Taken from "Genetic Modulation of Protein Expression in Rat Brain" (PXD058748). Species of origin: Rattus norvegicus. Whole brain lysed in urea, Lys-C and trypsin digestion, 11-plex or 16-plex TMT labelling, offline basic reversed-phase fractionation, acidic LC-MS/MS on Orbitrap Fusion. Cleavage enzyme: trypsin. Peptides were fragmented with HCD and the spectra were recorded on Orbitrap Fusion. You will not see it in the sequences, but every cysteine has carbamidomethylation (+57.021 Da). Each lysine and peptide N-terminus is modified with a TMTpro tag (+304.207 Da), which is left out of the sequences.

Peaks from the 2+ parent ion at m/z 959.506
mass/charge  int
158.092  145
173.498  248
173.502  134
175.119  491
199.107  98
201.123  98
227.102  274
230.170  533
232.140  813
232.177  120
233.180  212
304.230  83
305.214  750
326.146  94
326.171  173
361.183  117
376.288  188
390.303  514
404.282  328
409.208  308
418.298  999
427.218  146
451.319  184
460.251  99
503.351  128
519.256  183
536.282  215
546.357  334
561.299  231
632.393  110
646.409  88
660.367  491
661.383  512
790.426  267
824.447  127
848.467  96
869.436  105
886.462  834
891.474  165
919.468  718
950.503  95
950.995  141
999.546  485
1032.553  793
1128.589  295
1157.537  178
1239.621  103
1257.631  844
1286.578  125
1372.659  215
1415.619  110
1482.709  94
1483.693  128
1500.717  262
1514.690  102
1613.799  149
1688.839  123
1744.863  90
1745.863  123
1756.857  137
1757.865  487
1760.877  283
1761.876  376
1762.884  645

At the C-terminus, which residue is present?
It is arginine (R).

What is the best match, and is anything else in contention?
LQDEELPEVTVEGR, probability 0.99

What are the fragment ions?
175.119 -> y1; 232.140 -> y2; 361.183 -> y3; 460.251 -> y4; 561.299 -> y5; 660.367 -> y6; 886.462 -> y8; 999.546 -> y9; 1128.589 -> y10; 1257.631 -> y11; 1372.659 -> y12; 1500.717 -> y13; 418.298 -> b1; 546.357 -> b2; 661.383 -> b3; 790.426 -> b4; 919.468 -> b5; 1032.553 -> b6; 158.092 -> y1-NH3; 869.436 -> y8-NH3; 1239.621 -> y11-H2O; 1482.709 -> y13-H2O; 1483.693 -> y13-NH3; 390.303 -> a1; 891.474 -> a5; 950.503 -> precursor-H2O++; 950.995 -> precursor-NH3++; 199.107 -> PE-CO internal; 201.123 -> VT internal; 227.102 -> PE internal; 326.171 -> PEV internal; 427.218 -> PEVT internal; 305.214 -> whole tag